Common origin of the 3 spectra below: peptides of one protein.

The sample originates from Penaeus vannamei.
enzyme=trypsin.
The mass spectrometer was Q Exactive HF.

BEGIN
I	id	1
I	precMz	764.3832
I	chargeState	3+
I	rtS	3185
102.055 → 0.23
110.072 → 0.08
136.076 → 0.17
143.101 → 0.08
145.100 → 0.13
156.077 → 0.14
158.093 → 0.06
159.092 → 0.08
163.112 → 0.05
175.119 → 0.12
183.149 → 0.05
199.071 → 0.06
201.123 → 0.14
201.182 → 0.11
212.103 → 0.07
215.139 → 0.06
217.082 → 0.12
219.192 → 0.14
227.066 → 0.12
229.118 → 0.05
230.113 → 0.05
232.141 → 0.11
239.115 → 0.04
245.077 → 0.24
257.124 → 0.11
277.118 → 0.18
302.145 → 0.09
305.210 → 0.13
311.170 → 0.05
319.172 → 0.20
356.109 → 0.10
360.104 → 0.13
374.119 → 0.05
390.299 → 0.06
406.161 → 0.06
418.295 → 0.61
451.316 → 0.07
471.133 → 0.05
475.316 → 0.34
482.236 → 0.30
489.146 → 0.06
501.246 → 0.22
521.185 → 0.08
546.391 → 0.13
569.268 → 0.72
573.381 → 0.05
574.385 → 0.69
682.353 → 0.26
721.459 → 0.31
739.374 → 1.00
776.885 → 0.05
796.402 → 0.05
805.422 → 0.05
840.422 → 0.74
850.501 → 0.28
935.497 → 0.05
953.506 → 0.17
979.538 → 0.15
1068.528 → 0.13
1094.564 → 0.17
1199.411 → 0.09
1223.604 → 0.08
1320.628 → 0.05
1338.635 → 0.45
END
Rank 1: [+304.2054]-IGVFEEDEDLTGLSYSGR
Posterior probability: 99%
Alternative assignments: none in contention
Fragment ions:
| m/z | ion |
|---|---|
| 175.119 | y1 |
| 232.141 | y2 |
| 319.172 | y3 |
| 482.236 | y4 |
| 569.268 | y5 |
| 682.353 | y6 |
| 739.374 | y7 |
| 840.422 | y8 |
| 953.506 | y9 |
| 1068.528 | y10 |
| 418.295 | b1 |
| 475.316 | b2 |
| 574.385 | b3 |
| 721.459 | b4 |
| 850.501 | b5 |
| 979.538 | b6 |
| 1094.564 | b7 |
| 1223.604 | b8 |
| 1338.635 | b9 |
| 158.093 | y1-17 |
| 302.145 | y3-17 |
| 935.497 | y9-18 |
| 1320.628 | b9-18 |
| 390.299 | a1 |
| 546.391 | a3 |
| 201.123 | int. LS |
| 215.139 | int. LT |
| 217.082 | int. ED-28 |
| 227.066 | int. ED-18 |
| 229.118 | int. DL |
| 245.077 | int. ED |
| 277.118 | int. FE |
| 356.109 | int. EED-18 |
| 360.104 | int. DED |
| 374.119 | int. EED |
| 406.161 | int. FEE |
| 489.146 | int. EDED |
| 521.185 | int. FEED |
| 102.055 | E immonium |
| 136.076 | Y immonium |

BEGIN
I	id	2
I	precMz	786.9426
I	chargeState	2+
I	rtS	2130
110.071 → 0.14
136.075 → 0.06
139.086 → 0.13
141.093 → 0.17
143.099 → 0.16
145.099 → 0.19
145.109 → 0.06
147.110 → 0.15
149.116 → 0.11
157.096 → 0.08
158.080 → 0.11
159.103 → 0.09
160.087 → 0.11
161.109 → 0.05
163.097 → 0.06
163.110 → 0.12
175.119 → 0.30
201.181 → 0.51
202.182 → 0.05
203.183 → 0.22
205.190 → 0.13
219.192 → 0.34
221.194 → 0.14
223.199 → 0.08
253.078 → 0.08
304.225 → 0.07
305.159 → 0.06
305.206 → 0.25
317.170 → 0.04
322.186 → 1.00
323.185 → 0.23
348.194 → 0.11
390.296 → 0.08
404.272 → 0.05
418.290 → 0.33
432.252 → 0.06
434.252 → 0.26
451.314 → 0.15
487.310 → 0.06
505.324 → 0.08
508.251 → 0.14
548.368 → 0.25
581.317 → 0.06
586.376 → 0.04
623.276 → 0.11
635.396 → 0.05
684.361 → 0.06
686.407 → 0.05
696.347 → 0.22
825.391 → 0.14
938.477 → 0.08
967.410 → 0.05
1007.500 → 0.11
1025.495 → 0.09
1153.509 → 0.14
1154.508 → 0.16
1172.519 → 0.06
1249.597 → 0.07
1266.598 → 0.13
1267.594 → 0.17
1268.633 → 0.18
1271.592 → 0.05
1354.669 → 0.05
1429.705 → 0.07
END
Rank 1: [+304.2054]-EFDELSPK[+304.2054]
Posterior probability: 99%
Alternative assignments: none in contention
Fragment ions:
| m/z | ion |
|---|---|
| 451.314 | y1 |
| 548.368 | y2 |
| 635.396 | y3 |
| 434.252 | b1 |
| 581.317 | b2 |
| 696.347 | b3 |
| 825.391 | b4 |
| 938.477 | b5 |
| 1025.495 | b6 |
| 1007.500 | b6-18 |
Apparently also in the isolation window: [+304.2054]-ISVTQDDADFR, 2+, precursor 785.90. Ions: y1 175.119, y2 322.186, b2 505.324, y4 508.251, y5 623.276, y8 967.410, y10 1153.509

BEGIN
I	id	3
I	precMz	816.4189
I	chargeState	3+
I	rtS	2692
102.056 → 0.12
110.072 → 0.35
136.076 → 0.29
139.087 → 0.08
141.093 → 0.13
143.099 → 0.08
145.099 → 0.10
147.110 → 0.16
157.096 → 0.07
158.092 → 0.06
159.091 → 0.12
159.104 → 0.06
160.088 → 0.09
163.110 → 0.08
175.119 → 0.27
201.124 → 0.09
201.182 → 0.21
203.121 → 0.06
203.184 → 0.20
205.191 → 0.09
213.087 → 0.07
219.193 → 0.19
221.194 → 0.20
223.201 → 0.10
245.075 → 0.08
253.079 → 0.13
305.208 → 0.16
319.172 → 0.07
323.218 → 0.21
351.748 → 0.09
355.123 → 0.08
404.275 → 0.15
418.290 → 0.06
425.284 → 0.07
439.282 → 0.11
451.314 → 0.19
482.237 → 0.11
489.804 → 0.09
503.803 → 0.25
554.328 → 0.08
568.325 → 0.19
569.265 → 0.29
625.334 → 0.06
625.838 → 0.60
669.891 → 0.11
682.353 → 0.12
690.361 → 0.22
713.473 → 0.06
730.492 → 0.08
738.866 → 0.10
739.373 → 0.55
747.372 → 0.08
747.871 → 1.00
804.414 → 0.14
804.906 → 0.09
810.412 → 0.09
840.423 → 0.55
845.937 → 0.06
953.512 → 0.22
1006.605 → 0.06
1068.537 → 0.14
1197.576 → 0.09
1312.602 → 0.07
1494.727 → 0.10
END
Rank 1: [+304.2054]-RIGVFEEDEDLTGLSYSGR
Posterior probability: 99%
Alternative assignments: none in contention
Fragment ions:
| m/z | ion |
|---|---|
| 175.119 | y1 |
| 319.172 | y3 |
| 160.088 | y3^2 |
| 482.237 | y4 |
| 569.265 | y5 |
| 682.353 | y6 |
| 739.373 | y7 |
| 840.423 | y8 |
| 953.512 | y9 |
| 1068.537 | y10 |
| 1197.576 | y11 |
| 1312.602 | y12 |
| 730.492 | b4 |
| 439.282 | b5^2 |
| 1006.605 | b6 |
| 503.803 | b6^2 |
| 568.325 | b7^2 |
| 625.838 | b8^2 |
| 690.361 | b9^2 |
| 1494.727 | b10 |
| 747.871 | b10^2 |
| 804.414 | b11^2 |
| 158.092 | y1-17 |
| 738.866 | b10-18^2 |
| 845.937 | b12-18^2 |
| 810.412 | precursor-18^3 |
| 157.096 | int. GV |
| 201.124 | int. LS |
| 245.075 | int. ED |
| 102.056 | E immonium |
| 136.076 | Y immonium |

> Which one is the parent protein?
Calcium-transporting ATPase sarcoplasmic/endoplasmic reticulum type (C7M84_004374, A0A3R7QFA6).

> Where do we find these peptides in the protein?
RIGVFEEDEDLTGLSYSGR (278-296), IGVFEEDEDLTGLSYSGR (279-296), EFDELSPK (297-304).

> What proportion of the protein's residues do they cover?
Out of 660 residues, 27; that is 4%.